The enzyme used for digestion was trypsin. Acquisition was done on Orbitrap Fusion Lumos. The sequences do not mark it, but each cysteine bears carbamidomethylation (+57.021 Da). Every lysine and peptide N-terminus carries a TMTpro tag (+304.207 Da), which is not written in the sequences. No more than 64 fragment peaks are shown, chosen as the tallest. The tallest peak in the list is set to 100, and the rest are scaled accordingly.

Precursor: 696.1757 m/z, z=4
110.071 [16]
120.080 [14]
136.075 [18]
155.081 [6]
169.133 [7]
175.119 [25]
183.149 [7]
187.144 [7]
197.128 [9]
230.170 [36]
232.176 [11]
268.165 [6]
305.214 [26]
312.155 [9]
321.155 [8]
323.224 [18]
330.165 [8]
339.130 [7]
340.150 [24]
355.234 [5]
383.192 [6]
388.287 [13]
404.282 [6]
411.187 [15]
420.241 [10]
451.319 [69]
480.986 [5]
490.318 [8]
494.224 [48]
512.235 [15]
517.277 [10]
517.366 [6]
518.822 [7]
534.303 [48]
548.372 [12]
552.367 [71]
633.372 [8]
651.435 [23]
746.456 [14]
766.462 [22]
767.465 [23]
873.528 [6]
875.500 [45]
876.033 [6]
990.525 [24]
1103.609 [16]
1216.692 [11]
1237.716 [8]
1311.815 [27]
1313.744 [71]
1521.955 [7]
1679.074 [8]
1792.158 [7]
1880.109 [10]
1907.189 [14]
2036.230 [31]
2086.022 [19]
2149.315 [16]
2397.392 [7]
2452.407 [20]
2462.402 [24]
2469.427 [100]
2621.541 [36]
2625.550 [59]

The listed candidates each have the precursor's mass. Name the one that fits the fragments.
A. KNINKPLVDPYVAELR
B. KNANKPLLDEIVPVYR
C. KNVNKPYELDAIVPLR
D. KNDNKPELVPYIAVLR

Answer: B
Matched b and y ions per candidate: 1 for A, 17 for B, 2 for C and 1 for D.

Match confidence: 99%
Ion assignments: {"y1": 175.12, "y4": 534.30, "y5": 633.37, "y6": 746.46, "y7": 875.50, "y8": 990.53, "y9": 1103.61, "y10": 1216.69, "y11": 1313.74, "y12^2": 873.53, "b4^2": 518.82, "b5^3": 490.32, "b7": 1679.07, "b8": 1792.16, "b9": 1907.19, "b10": 2036.23, "b11": 2149.32, "y2-17": 321.16, "y4-17": 517.28, "Imm-Y": 136.08, "cleaved tag": 305.21}